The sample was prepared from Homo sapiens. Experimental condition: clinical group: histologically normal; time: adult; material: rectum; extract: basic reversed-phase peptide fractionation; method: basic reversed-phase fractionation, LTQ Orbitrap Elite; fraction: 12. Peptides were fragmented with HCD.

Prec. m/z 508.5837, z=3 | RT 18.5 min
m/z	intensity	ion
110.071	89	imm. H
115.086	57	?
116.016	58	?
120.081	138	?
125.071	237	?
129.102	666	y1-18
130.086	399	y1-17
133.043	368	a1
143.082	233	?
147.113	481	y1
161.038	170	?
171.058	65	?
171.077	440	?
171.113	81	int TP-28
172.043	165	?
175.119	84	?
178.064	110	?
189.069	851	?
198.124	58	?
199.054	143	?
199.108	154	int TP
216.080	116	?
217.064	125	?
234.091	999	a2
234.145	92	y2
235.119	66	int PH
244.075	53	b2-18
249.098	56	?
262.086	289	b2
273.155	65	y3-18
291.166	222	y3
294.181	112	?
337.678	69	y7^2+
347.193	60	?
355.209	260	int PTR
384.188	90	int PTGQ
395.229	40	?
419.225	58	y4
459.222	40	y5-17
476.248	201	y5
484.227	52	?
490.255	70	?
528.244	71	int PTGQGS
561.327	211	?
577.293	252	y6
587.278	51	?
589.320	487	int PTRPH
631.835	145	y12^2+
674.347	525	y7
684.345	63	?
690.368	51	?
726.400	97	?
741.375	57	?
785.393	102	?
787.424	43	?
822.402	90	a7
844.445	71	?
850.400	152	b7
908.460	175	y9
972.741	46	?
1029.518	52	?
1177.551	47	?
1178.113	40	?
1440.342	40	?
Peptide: C[+57.0215]TPTRPHPTGQGSK
Confidence in the match: firm
Calculated mass: 1522.7311 Da; Error: -1.2 ppm; Share of listed intensity explained: 60%; Organism: Homo sapiens; Order not fixed by the main ion series: C1-T2, P3-R5, P6-H7